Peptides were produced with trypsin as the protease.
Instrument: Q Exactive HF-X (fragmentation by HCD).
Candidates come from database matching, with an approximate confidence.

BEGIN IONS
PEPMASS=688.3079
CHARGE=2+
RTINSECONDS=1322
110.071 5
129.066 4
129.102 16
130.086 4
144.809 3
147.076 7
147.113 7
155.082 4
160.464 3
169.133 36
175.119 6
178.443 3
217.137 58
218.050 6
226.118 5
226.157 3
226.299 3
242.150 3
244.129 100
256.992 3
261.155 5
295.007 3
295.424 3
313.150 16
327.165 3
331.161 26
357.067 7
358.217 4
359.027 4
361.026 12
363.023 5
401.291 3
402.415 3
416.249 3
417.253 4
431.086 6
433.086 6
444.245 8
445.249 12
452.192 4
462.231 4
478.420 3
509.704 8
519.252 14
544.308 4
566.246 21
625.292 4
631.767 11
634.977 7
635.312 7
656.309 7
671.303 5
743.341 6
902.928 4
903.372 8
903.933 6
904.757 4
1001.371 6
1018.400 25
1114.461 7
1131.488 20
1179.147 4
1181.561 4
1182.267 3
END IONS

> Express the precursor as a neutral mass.
Multiplying (m/z − 1.00728) by 2 gives a neutral mass of 1374.601 Da.

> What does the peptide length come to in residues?
Number of residues: 12.

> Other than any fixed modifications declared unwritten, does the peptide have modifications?
Yes. On the peptide: carbamidomethylation on C5.

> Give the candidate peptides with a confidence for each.
LMIDC(+57.02)SHGNSNK (99%)

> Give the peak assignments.
244.13: y2-17, 217.14: a2, 331.16: y3-17, 1018.40: y9, 566.25: y10^2, 1131.49: y10, 129.10: y1-18, 519.25: y5, 631.77: y11^2, 509.70: y9^2, 903.37: y8, 147.11: y1, 656.31: y6, 1114.46: y10-17, 743.34: y7, 1001.37: y9-17, 110.07: immonium H, 261.16: y2, 130.09: y1-17, 452.19: y8^2, 462.23: y4, 358.22: b3

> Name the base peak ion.
The ion at m/z 244.129 is y2-17, corresponding to the last 2 residues (NK), charge 1+ after loss of ammonia.